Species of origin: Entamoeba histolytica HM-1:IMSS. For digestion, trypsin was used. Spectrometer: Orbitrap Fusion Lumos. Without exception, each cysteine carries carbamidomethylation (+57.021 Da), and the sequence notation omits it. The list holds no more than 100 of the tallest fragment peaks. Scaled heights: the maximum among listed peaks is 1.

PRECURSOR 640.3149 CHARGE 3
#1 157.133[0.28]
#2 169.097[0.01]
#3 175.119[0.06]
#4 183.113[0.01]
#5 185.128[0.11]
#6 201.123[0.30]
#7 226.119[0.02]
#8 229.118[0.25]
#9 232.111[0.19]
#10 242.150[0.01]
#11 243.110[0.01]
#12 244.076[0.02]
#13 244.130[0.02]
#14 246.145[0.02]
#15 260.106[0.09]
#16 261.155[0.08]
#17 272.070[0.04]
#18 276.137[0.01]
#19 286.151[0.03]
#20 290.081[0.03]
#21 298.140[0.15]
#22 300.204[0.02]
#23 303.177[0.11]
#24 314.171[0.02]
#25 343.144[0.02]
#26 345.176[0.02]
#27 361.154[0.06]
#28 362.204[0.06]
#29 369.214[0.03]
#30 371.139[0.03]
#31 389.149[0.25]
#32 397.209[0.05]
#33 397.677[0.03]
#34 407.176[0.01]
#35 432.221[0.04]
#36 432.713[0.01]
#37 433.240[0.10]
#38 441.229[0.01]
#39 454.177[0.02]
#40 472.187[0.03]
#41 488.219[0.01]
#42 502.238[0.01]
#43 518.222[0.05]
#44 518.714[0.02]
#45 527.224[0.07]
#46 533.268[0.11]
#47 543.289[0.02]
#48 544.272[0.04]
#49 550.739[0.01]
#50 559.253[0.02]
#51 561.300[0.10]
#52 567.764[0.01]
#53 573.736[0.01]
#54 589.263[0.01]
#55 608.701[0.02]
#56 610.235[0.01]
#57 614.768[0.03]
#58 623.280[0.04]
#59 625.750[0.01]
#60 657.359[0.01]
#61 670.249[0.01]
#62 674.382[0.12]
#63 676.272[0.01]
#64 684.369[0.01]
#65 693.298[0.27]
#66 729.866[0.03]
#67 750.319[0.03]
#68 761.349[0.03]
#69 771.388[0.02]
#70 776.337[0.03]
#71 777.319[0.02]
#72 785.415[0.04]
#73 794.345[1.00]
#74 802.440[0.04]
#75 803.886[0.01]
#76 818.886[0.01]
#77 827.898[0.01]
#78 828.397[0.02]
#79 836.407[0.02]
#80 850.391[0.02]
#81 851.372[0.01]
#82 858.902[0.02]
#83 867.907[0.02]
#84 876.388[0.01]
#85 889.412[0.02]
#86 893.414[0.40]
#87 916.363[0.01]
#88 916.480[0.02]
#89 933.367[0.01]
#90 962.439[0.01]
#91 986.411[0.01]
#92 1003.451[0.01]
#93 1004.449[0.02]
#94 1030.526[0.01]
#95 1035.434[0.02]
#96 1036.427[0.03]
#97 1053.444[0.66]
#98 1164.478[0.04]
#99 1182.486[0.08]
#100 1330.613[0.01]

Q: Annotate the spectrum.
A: 157.133 -> a2 | 674.382 -> y6 | 185.128 -> b2 | 433.240 -> y4 | 561.300 -> y5 | 261.155 -> y2 | 362.204 -> y3 | 397.209 -> b4-CH4SO | 544.272 -> y5-NH3 | 623.280 -> b11(2+) | 785.415 -> y7-NH3 | 802.440 -> y7 | 761.349 -> b7 | 729.866 -> y13(2+) | 614.768 -> b11-NH3(2+) | 286.151 -> b5-H2O(2+) | 858.902 -> y15-H2O(2+) | 543.289 -> y5-H2O | 867.907 -> y15(2+) | 916.480 -> y8 | 559.253 -> b10(2+) | 889.412 -> b8 | 345.176 -> y3-NH3 | 314.171 -> b3 | 1004.449 -> b9+i | 244.130 -> y2-NH3 | 1003.451 -> b9 | 1030.526 -> y9 | 550.739 -> b10-NH3(2+) | 657.359 -> y6-NH3

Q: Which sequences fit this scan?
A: ALEM[Oxidation]KGDQNNQLQATNK - 99%
Further peaks fit a co-eluting peptide: VECVTCTEQR/2 at m/z 641.28, with 175.119 -> y1 | 229.118 -> b2 | 303.177 -> y2 | 389.149 -> b3 | 432.221 -> y3 | 488.219 -> b4 | 533.268 -> y4 | 589.263 -> b5 | 693.298 -> y5 | 794.345 -> y6 | 893.414 -> y7 | 1053.444 -> y8 | 1182.486 -> y9